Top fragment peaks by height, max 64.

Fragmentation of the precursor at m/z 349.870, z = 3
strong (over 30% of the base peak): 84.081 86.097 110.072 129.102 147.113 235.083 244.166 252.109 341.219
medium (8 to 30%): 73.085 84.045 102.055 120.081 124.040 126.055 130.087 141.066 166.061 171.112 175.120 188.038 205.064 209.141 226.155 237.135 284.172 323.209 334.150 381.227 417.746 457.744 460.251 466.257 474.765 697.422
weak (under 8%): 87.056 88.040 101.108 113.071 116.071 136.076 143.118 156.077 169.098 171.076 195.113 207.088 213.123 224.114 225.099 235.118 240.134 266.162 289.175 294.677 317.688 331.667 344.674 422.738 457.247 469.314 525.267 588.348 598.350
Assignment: VNHVEKPPK
Match confidence: near certain, 99%
PTMs: none | Formula: C47H78N14O13 | Monoisotopic mass: 1046.5873 Da | Protein match: Microtubule-associated protein 1B (MAP1B, P46821) | Residues: 571-579 | Organism: Homo sapiens | Observed mass: 1046.588 Da | Residues whose order the peaks leave open: V4-E5
Explained peaks: 84.045 (Imm-E-H2O); 84.081 (Imm-K-NH3); 87.056 (Imm-N); 101.108 (Imm-K); 102.055 (Imm-E); 110.072 (Imm-H); 129.102 (y1-H2O); 130.087 (y1-NH3); 147.113 (y1); 171.112 (y3++); 226.155 (y2-H2O); 244.166 (y2); 323.209 (y3-H2O); 334.150 (b3-NH3); 341.219 (y3); 417.746 (y7++); 466.257 (y8-NH3++); 469.314 (y4); 474.765 (y8++); 697.422 (y6)

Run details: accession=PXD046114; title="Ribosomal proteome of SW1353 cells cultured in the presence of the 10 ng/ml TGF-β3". The material is from Homo sapiens. Protease for the digest: trypsin. Acquisition was done on Q Exactive HF.